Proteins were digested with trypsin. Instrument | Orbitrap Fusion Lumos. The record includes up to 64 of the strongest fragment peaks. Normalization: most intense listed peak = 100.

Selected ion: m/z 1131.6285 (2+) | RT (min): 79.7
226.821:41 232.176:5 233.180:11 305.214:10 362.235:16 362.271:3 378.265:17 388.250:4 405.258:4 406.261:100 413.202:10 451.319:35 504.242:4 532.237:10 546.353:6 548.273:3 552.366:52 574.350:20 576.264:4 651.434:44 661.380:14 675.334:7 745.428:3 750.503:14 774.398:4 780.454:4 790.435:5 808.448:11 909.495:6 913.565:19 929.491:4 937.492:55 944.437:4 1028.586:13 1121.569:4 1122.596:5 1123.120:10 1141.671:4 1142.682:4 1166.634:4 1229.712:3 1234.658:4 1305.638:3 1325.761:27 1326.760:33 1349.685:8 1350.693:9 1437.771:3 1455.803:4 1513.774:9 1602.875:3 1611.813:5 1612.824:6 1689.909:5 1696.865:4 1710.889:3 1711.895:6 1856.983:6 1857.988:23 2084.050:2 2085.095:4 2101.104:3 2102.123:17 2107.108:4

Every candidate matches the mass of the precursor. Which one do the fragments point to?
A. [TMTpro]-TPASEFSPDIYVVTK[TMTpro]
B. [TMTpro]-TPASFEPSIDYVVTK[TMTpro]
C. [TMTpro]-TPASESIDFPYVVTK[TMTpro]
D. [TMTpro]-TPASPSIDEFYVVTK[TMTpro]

Selected: B, [TMTpro]-TPASFEPSIDYVVTK[TMTpro].

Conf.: confident
Peaks accounted for: 451.319 [y1] | 552.366 [y2] | 651.434 [y3] | 750.503 [y4] | 913.565 [y5] | 1028.586 [y6] | 1141.671 [y7] | 1325.761 [y9] | 1856.983 [y14] | 406.261 [b1] | 574.350 [b3] | 661.380 [b4] | 808.448 [b5] | 937.492 [b6] | 1121.569 [b8] | 1234.658 [b9] | 1349.685 [b10] | 1611.813 [b12] | 1710.889 [b13] | 1437.771 [y10-NH3] | 790.435 [b5-H2O] | 378.265 [a1] | 546.353 [a3] | 780.454 [a5] | 909.495 [a6] | 1123.120 [p-NH3(2+)] | 413.202 [int. PSID] | 532.237 [int. PASFE] | 576.264 [int. PSIDY] | 675.334 [int. PSIDYV] | 305.214 [tag ion] | 1142.682 [y7 M+1] | 1326.760 [y9 M+1] | 1350.693 [b10 M+1] | 1612.824 [b12 M+1] | 1711.895 [b13 M+1]